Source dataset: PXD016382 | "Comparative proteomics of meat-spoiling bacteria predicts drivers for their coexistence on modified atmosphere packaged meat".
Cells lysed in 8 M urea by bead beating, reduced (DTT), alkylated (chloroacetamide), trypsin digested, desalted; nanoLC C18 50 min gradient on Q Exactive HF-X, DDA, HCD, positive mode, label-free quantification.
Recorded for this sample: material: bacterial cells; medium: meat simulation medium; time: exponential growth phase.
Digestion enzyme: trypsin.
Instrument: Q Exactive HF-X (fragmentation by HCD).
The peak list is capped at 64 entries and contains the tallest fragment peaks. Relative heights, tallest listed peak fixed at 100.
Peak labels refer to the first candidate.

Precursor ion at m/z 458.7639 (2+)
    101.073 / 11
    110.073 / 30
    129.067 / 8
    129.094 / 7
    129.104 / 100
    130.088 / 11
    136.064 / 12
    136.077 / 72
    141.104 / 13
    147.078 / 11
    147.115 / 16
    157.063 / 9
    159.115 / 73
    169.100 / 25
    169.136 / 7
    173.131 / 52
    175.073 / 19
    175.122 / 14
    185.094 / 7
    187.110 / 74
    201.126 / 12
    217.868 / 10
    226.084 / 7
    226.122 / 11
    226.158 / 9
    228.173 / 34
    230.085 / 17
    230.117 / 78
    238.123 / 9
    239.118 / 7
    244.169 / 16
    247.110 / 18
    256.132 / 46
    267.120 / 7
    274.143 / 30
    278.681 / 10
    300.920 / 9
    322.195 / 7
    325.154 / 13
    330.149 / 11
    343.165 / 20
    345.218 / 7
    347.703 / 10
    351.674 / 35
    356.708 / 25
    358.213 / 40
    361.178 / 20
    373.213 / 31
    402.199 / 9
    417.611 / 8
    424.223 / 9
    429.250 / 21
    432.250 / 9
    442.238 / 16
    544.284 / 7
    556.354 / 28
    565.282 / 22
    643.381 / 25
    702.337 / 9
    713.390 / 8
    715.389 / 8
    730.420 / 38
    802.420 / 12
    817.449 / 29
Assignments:
230.117,y2
358.213,y3
556.354,y5
278.681,y5++
643.381,y6
322.195,y6++
730.420,y7
817.449,y8
187.110,b2
274.143,b3
361.178,b4
713.390,y7-NH3
356.708,y7-H2O++
169.100,b2-H2O
256.132,b3-H2O
343.165,b4-H2O
442.238,b5-H2O
159.115,a2
147.078,int. SS-CO
157.063,int. SS-H2O
175.073,int. SS
226.158,int. KP
228.173,int. VK
373.213,int. SSVV
Peptide call: VSSSVVKPN
Confidence in the match: very strong
Next best: none close
Elemental formula: C39H69N11O14
Calculated monoisotopic mass: 915.5025 Da
Precursor error: +11.7 ppm
Source protein: Large ribosomal subunit protein uL30 (rpmD, A0AB35G0S4)
Species: Leuconostoc gelidum